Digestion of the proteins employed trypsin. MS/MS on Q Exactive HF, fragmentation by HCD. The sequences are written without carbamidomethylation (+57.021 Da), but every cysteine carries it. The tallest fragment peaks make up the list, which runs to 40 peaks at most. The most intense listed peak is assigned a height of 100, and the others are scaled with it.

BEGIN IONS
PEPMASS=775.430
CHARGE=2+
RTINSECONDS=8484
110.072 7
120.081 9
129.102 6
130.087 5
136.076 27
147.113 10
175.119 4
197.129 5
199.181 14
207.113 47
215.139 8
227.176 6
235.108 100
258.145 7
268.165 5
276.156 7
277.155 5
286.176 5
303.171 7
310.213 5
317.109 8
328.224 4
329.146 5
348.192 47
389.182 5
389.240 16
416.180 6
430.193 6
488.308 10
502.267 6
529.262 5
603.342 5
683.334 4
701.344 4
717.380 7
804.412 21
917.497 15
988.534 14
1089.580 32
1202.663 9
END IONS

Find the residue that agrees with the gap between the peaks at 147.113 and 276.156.
The spacing comes out at 129.043. That corresponds to glutamate (E), residue mass 129.043.

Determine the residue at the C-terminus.
It is lysine (K).

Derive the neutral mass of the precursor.
Taking the proton mass 1.00728 off the m/z and then multiplying by 2 gives 1548.845 Da.

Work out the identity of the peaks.
y1 +K = 147.113; y2 +E = 276.156; y3 +L = 389.240; y4 +V = 488.308; y6 +ND = 717.380; y7 +S = 804.412; y8 +L = 917.497; y9 +A = 988.534; y10 +T = 1089.580; y11 +I = 1202.663; b2 +AY = 235.108; b3 +L = 348.192; y1-H2O = 129.102; y1-NH3 = 130.087; y2-H2O = 258.145; a2 = 207.113; int. IT-H2O = 197.129; int. LI-CO = 199.181; int. IT = 215.139; int. LI = 227.176; int. ITA-H2O = 268.165; int. YL = 277.155; int. ITA = 286.176; int. LIT-H2O = 310.213; int. SND = 317.109; int. LIT = 328.224; int. NDV = 329.146; int. SNDV = 416.180; int. LSND = 430.193; Y immonium = 136.076

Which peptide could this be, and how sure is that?
AYLITALSNDVLEK, 99%

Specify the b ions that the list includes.
b2 and b3.